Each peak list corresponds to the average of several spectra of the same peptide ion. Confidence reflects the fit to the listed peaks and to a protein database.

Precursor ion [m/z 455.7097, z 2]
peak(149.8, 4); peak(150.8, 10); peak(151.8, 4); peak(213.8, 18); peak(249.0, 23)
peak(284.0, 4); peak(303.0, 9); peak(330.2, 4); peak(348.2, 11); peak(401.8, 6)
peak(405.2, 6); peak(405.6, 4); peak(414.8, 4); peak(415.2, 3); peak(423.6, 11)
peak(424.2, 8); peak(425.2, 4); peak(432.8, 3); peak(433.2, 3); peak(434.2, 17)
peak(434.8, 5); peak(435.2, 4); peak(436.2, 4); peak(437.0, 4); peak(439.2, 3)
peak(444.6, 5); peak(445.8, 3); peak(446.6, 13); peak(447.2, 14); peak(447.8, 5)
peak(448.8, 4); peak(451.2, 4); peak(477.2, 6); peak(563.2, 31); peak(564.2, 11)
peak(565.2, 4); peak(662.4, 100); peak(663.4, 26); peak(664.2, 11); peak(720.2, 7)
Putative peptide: TM(+15.99)VEMQR
Posterior probability: 0.99
Assignments: 249.0 [b2], 303.0 [y2], 330.2 [b3-H2O], 348.2 [b3], 405.2 [y6²⁺], 434.2 [y3], 446.6 [p-H2O²⁺], 477.2 [b4], 563.2 [y4], 564.2 [y4 isotope], 662.4 [y5], 663.4 [y5 isotope]

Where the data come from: Source organism: Danio rerio. For these spectra the fragmentation method was CID. MS2 resolution: low (0.5 m/z tolerance).